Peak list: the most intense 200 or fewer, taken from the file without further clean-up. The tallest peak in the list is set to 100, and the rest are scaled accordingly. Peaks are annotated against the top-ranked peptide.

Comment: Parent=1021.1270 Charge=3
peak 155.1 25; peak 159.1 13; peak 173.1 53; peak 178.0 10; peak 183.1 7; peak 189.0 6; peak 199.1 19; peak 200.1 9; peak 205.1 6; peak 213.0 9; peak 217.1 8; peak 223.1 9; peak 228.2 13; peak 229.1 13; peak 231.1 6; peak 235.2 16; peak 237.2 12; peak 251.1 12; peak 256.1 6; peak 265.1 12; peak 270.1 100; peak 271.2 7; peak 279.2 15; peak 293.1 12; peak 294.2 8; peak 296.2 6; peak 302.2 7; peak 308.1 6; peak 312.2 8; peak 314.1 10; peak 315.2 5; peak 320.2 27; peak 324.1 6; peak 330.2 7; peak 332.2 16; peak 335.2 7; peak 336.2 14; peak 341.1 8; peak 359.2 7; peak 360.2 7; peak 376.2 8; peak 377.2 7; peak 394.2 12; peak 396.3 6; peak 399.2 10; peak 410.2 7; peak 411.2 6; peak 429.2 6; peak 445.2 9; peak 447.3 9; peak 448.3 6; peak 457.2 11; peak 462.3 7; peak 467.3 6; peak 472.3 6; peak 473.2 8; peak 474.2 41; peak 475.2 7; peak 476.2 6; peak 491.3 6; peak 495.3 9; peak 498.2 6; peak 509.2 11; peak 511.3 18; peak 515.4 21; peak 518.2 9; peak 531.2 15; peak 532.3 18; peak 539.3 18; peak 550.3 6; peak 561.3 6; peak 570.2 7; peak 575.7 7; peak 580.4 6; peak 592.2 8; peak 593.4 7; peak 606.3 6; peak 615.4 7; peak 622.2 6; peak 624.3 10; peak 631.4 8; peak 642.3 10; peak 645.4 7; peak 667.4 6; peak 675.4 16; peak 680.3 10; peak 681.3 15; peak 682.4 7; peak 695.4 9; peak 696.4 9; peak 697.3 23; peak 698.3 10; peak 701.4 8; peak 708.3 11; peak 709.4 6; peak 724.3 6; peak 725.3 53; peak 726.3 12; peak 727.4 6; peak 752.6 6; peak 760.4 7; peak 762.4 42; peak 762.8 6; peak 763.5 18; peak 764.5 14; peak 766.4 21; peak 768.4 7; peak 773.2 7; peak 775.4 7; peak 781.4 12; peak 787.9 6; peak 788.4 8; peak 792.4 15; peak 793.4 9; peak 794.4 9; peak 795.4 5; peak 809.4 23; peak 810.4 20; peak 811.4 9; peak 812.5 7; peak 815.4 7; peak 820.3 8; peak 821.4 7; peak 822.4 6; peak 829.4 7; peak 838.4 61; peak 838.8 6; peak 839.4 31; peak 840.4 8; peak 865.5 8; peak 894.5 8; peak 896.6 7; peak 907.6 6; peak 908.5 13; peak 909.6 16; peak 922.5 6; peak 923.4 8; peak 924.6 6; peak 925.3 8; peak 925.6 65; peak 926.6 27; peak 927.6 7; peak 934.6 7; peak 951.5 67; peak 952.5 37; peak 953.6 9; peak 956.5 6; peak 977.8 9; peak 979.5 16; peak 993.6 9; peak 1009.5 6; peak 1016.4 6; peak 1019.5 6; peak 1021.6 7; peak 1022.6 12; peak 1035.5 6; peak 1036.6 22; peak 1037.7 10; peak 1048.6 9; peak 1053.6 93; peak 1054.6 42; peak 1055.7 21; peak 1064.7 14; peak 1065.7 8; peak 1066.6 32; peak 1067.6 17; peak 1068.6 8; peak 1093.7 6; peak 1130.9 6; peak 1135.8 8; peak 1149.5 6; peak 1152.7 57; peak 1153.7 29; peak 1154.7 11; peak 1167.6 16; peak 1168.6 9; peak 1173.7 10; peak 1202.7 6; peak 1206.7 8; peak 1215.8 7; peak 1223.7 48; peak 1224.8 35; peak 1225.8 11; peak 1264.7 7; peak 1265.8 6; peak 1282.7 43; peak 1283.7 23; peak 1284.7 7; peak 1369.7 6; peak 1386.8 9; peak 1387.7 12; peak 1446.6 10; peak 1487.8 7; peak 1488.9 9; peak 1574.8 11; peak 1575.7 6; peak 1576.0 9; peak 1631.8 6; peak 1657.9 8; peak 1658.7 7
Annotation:
515.4 → y4
675.4 → y5
762.4 → y6
925.6 → y7
1053.6 → y8
1152.7 → y9
1223.7 → y10
1386.8 → y11
1487.8 → y12
539.3 → b5
725.3 → b6
951.5 → b8
1066.6 → b9
1167.6 → b10
1282.7 → b11
1574.8 → b13
907.6 → y7-H2O
908.5 → y7-NH3
1036.6 → y8-NH3
1206.7 → y10-NH3
1369.7 → y11-NH3
155.1 → b2-NH3
708.3 → b6-NH3
1264.7 → b11-H2O
511.3 → a5
270.1 → b5++ or b3-NH3
838.4 → b7 or b14++
159.1 → imm. W
709.4 → b6-NH3 M+1
726.3 → b6 M+1
926.6 → y7 M+1
952.5 → b8 M+1
1037.7 → y8-NH3 M+1
1054.6 → y8 M+1
1067.6 → b9 M+1
1153.7 → y9 M+1
1168.6 → b10 M+1
1224.8 → y10 M+1
1265.8 → b11-H2O M+1
1283.7 → b11 M+1
1575.7 → b13 M+1
Candidates, best first: {"GNDDHWIIDTDYETYAVQYSC(+57.02)RLLN": 0.99}
Modified residues: carbamidomethylation on C21 | Chemical formula: C134H193N35O46S | Calculated mass: 3060.3560 Da | Error: +1.0 ppm | Residues the ladder does not order: G1-H5, Y12-E13, R22-N25

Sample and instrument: Proteins were proteolysed with trypsin. Frag. method: HCD. Low-resolution MS/MS; allow 0.5 m/z on fragment masses.